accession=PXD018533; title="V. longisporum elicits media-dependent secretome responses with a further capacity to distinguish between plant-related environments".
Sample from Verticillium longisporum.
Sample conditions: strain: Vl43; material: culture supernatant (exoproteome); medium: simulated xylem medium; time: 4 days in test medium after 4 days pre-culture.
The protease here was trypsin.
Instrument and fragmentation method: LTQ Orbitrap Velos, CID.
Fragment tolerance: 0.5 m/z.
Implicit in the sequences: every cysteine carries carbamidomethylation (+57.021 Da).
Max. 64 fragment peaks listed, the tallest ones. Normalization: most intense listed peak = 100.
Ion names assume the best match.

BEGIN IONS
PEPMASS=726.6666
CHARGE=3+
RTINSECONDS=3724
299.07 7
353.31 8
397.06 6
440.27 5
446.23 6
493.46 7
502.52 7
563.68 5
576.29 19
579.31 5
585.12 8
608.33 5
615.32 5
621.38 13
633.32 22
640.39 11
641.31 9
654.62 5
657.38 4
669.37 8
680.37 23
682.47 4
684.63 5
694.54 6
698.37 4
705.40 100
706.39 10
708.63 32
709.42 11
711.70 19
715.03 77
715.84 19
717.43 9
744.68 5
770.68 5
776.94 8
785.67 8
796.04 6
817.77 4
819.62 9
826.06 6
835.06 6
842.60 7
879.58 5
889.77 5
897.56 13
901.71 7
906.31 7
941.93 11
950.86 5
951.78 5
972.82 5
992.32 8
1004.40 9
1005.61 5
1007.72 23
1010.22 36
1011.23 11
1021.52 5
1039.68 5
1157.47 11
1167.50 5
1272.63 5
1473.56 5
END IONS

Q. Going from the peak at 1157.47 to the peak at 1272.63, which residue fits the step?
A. Observed difference: 115.16. Matching residue: aspartate (D). Residue mass: 115.03.

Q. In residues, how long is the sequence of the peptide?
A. It has 18 residues.

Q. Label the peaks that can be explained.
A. y6²⁺ (353.31), y4 (493.46), b9²⁺ (579.31), y10²⁺ (585.12), y5 (608.33), b5-H2O (615.32), b5 (633.32), b11²⁺ (680.37), y6 (705.40), y6 iso1 (706.39), b13-H2O²⁺ (776.94), y7 (819.62), b7-H2O (879.58), b7 (897.56), y8 (906.31), b16-H2O²⁺ (941.93), y9-NH3 (1004.40), b17-H2O²⁺ (1007.72), b8 (1010.22), b8 iso1 (1011.23), y9 (1021.52), b9 (1157.47), b10 (1272.63), b12 (1473.56)

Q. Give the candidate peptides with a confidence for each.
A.
  TPTFWYTLFDSNPDNTMK (99%)